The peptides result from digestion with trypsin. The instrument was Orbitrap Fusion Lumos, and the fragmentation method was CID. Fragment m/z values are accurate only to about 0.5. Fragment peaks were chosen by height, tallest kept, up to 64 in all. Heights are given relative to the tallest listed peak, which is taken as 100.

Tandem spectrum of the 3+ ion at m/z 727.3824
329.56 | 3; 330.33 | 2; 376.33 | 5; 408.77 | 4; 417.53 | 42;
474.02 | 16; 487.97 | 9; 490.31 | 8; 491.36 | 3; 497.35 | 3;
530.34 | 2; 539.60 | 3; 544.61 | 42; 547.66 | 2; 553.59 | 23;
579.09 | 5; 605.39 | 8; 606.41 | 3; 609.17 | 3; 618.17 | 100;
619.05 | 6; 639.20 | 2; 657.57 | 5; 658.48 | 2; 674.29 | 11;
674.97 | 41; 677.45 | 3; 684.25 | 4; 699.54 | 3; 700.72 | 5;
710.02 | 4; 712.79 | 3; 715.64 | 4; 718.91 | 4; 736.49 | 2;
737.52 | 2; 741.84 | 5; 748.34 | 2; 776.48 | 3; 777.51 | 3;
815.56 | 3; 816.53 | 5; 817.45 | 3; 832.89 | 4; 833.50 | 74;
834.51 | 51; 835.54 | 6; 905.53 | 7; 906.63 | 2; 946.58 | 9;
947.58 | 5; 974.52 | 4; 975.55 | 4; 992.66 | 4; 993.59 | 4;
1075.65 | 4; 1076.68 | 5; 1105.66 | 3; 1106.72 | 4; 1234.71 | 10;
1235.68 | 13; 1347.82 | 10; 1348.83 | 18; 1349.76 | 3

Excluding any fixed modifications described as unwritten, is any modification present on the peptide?
Affirmative: a TMT 6/10/11-plex tag on the N-terminus and a TMT 6/10/11-plex tag on K16.

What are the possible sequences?
[TMT6plex]-GGFGEVESIELPMDNK[TMT6plex]
Confidence in the match: confident
Also possible: none

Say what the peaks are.
618.17 b10²⁺; 833.50 y5; 834.51 y5 isotope; 417.53 y5²⁺; 544.61 b9-H2O²⁺; 553.59 b9²⁺; 474.02 y6²⁺; 674.29 b11²⁺; 1234.71 b10; 1347.82 b11; 487.97 b8-H2O²⁺; 946.58 y6; 605.39 y3; 490.31 y2; 905.53 b7; 376.33 y1; 974.52 b8-H2O; 992.66 b8; 1075.65 y7; 776.48 b6; 677.45 b5; 815.56 y5-H2O; 606.41 y3 isotope; 1105.66 b9; 736.49 y4; 906.63 b7 isotope; 530.34 b4-H2O

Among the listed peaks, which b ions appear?
b5, b6, b7, b8, b9, b10 and b11.